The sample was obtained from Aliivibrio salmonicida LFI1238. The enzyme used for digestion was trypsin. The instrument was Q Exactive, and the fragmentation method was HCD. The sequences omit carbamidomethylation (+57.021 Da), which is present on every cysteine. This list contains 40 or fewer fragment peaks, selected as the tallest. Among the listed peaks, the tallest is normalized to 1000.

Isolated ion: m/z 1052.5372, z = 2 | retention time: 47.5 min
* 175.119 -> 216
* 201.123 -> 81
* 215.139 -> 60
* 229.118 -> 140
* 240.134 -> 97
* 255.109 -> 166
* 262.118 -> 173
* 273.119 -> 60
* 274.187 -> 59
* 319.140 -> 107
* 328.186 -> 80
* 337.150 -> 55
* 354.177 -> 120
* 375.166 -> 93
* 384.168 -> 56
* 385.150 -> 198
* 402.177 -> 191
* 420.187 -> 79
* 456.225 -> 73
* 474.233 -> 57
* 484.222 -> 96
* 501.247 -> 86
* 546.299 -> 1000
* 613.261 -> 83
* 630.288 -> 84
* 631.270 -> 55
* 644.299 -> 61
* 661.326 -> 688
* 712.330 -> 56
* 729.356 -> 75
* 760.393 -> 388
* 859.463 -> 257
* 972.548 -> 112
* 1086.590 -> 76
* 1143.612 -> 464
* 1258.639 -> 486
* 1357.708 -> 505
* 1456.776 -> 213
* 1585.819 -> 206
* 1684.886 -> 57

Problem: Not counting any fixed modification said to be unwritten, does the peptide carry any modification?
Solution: Yes. The peptide carries the following: deamidation on N15.

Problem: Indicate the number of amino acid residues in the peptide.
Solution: Residues: 20.

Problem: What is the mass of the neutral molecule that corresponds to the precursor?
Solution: Applying (m/z − 1.00728) × 2 yields 2103.060 Da.

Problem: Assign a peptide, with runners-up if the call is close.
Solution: FNGTVEVVDGNLVVN[+0.9840]GNTVR
Estimated confidence: 0.98

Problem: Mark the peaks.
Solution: y1 (175.119) | TV internal (201.123) | VE internal (229.118) | NGT-H2O internal (255.109) | b2 (262.118) | NGT internal (273.119) | y2 (274.187) | b3 (319.140) | VEV internal (328.186) | b4-H2O (402.177) | b4 (420.187) | b5-H2O (501.247) | y5 (546.299) | b6-H2O (630.288) | b6-NH3 (631.270) | y6-NH3 (644.299) | y6 (661.326) | b7-H2O (729.356) | y7 (760.393) | y8 (859.463) | y9 (972.548) | y10 (1086.590) | y11 (1143.612) | y12 (1258.639) | y13 (1357.708) | y14 (1456.776) | y15 (1585.819) | y16 (1684.886)

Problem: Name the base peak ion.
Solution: That's y5 at m/z 546.299, in other words the last 5 residues (GNTVR), charge 1+.

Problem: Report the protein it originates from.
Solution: Glyceraldehyde-3-phosphate dehydrogenase (gap, B6ENP0), residues 54 to 73.

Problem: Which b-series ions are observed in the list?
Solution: b2, b3 and b4.